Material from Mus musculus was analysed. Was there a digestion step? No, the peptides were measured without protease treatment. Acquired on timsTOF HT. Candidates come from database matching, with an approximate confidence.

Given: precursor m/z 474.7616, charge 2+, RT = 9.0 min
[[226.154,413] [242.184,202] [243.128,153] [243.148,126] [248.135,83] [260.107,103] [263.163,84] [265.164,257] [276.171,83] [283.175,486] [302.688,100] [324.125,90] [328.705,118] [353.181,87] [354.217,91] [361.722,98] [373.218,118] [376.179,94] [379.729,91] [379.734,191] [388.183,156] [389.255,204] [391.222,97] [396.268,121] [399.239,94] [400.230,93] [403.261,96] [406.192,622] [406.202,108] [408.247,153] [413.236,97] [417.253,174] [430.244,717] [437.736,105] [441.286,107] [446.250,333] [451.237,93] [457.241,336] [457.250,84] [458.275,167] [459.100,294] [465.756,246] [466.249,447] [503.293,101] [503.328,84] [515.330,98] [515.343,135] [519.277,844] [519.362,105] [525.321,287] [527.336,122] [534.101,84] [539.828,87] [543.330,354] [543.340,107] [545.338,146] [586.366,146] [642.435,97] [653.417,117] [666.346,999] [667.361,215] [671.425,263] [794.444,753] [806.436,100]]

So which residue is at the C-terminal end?
Aspartate (D)

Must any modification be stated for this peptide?
Negative.

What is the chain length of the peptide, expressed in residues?
Residue count: 9.

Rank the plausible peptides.
GPKFLKSGD (0.99)

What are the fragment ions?
406.192 y4 | 519.277 y5 | 666.346 y6 | 794.444 y7 | 446.250 y8²⁺ | 283.175 b3 | 430.244 b4 | 543.330 b5 | 671.425 b6 | 379.734 b7²⁺ | 408.247 b8²⁺ | 388.183 y4-H2O | 437.736 y8-NH3²⁺ | 265.164 b3-H2O | 525.321 b5-H2O | 263.163 b5-H2O²⁺ | 653.417 b6-H2O | 399.239 b8-H2O²⁺ | 465.756 precursor-H2O²⁺ | 466.249 precursor-NH3²⁺ | 226.154 int. PK | 276.171 int. KF | 389.255 int. KFL

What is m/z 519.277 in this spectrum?
It is y5 at m/z 519.277: the last 5 residues (LKSGD), charge 1+.

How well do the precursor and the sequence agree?
Error +1.1 ppm vs. calculated m/z 474.7611.

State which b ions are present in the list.
b3, b4, b5, b6, b7 and b8.

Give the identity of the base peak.
You are looking at y6 at m/z 666.346, which corresponds to the last 6 residues (FLKSGD), charge 1+.